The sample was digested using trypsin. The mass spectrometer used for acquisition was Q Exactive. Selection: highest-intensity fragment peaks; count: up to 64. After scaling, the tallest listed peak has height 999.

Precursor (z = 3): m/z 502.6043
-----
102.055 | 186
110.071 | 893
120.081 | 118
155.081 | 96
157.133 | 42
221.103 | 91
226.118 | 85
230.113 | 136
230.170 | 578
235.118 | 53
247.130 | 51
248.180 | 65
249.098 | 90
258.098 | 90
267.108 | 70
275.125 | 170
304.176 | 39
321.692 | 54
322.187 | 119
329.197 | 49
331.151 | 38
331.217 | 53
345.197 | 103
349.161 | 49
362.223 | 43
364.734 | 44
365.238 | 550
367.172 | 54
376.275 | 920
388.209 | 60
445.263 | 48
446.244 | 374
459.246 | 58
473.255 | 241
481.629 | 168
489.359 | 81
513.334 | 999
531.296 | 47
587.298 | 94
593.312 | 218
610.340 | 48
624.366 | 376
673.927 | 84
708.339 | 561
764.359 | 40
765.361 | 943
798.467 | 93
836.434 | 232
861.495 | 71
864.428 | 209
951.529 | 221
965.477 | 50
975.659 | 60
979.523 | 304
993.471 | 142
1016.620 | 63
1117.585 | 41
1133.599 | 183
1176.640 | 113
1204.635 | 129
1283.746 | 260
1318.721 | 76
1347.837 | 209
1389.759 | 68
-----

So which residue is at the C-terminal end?
K = lysine.

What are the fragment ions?
y1 +K(tmt) = 376.28, y2 +H = 513.33, y3++ +E = 321.69, y5 +GV = 798.47, b1 +(tmt)-T = 331.22, b2 +D = 446.24, b3 +F = 593.31, b4 +D = 708.34, b5 +G = 765.36, b6 +V = 864.43, b7 +E = 993.47, y3-H2O = 624.37, y4-H2O++ = 362.22, a6 = 836.43, a7 = 965.48, internal EH-H2O = 249.10, internal EH = 267.11, imm(E) = 102.06, imm(H) = 110.07, imm(F) = 120.08, tag ion = 230.17

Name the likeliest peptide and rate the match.
(tmt)-TDFDGVEHK(tmt) - confident

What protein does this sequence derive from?
Protein/nucleic acid deglycase HchA (hchA, P64312), residues 37 to 45.

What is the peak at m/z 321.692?
The identity of the m/z 321.692 peak is y3++: the last 3 residues (EHK), charge 2+.